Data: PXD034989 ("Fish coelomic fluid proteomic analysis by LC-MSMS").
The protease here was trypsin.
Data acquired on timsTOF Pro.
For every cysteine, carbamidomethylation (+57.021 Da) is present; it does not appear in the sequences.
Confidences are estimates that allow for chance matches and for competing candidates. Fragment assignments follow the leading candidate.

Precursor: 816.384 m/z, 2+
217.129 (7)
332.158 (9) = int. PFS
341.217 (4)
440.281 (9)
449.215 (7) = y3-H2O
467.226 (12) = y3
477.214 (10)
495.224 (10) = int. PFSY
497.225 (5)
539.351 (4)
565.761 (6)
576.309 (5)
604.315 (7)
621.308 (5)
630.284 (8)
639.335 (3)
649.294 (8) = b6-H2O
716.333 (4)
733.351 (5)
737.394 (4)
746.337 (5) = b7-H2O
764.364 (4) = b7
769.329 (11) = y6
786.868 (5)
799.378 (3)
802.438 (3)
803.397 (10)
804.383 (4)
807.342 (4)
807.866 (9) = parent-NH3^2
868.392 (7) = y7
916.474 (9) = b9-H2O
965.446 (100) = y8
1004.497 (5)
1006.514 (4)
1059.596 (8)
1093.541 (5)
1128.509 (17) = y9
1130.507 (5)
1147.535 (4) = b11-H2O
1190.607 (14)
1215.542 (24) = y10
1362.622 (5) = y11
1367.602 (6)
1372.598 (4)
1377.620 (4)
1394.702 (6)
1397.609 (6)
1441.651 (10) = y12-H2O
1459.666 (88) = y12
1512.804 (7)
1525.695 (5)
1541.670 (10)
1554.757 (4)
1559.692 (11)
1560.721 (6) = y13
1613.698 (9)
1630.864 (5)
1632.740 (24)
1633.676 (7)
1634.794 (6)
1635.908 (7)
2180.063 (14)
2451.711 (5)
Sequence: ATPFSYPVACAYER
Certainty: 90%
Mods: only the fixed ones
Elemental formula: C74H106N18O22S
Matched intensity: 54%
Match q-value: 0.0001
Protein: Zona pellucida sperm-binding protein 3 (LOC113044977, A0A6P6JLY6)
Residues: 107-120
Stretches of unproven order: A9-A11, Y12-R14